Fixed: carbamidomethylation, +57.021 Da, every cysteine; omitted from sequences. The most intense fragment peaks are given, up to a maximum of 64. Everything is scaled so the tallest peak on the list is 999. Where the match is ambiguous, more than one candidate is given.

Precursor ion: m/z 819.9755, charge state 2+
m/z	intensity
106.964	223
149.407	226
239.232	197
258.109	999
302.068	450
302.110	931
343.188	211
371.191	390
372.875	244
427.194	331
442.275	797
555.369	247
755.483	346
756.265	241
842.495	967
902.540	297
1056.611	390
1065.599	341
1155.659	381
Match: ADALLVDVPTAALLEK (prob. 90%)
Elemental formula: C74H127N17O24
Share of listed intensity explained: 33%
Cleavages seen: 4 of 15
From protein: Amino acid ABC transporter substrate-binding protein (BSQ50_11600, A0A3Q8CHY2)
Species: Liquorilactobacillus nagelii
Ion assignments:
106.964	223	n/a
149.407	226	n/a
239.232	197	n/a
258.109	999	b3
302.068	450	n/a
302.110	931	n/a
343.188	211	n/a
371.191	390	b4
372.875	244	n/a
427.194	331	n/a
442.275	797	n/a
555.369	247	n/a
755.483	346	n/a
756.265	241	n/a
842.495	967	y8
902.540	297	n/a
1056.611	390	n/a
1065.599	341	n/a
1155.659	381	y11

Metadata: Sample details: organism: Liquorilactobacillus hordei; strain: TMW 1.1822; material: whole culture cells; treatment: none (single culture); time: 10 hour; medium: water kefir medium. Proteolysis was carried out with trypsin. Note that the data were acquired on Q Exactive HF with HCD fragmentation.